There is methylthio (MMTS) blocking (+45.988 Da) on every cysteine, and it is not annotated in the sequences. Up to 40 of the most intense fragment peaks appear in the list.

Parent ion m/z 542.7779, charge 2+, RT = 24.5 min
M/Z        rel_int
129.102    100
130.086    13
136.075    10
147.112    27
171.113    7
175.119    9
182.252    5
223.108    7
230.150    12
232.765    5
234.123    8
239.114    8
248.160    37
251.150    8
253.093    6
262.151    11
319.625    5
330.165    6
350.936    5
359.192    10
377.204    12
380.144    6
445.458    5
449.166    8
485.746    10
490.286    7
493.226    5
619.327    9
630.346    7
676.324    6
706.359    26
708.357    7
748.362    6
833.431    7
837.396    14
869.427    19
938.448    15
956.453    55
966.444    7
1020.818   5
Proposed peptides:
1. KSYSELETK: 99%
Molecular formula: C47H77N11O18
Explained intensity: 73%
Cleavages seen: 8 of 8
Protein: C2 domain-containing protein (AXG93_879s1070, A0A176WS12)
Position in protein: 279-287
Taxon: Marchantia polymorpha
Observed mass: 1083.541 Da
Peak annotations: 129.102 -> y1-H2O | 130.086 -> y1-NH3 | 136.075 -> Y immonium | 147.112 -> y1 | 230.150 -> y2-H2O | 248.160 -> y2 | 330.165 -> int SEL | 359.192 -> y3-H2O | 377.204 -> y3 | 380.144 -> int YSE | 490.286 -> y4 | 493.226 -> int YSEL | 619.327 -> y5 | 706.359 -> y6 | 708.357 -> b6 | 837.396 -> b7 | 869.427 -> y7 | 938.448 -> b8 | 956.453 -> y8

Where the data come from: Sample: Marchantia polymorpha. Peptides were generated by digestion with trypsin. MS/MS on Orbitrap Exploris 480, fragmentation by HCD.